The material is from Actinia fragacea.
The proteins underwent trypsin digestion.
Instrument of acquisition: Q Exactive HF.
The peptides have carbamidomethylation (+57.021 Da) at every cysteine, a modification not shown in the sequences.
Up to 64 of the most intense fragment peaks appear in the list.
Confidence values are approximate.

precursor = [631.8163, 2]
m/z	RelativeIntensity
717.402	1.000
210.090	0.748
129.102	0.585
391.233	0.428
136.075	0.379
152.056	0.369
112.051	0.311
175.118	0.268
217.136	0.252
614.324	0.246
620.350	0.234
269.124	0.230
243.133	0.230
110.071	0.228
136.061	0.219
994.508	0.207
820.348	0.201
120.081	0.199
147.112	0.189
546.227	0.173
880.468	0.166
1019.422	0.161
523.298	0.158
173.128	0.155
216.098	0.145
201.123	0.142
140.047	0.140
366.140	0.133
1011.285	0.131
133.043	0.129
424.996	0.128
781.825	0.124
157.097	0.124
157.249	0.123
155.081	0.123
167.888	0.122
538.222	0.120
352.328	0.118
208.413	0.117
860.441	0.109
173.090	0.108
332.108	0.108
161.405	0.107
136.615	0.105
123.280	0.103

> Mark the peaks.
175.118 y1 +R
523.298 y5
620.350 y6 +P
717.402 y7 +P
880.468 y8 +Y
994.508 y9 +N
269.124 b3 +NPG
546.227 b5 +NY
366.140 b4-17
136.075 immonium Y

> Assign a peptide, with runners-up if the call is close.
NPGNYPPPGPPR
Reliability: almost certain
Lower-ranked matches: none found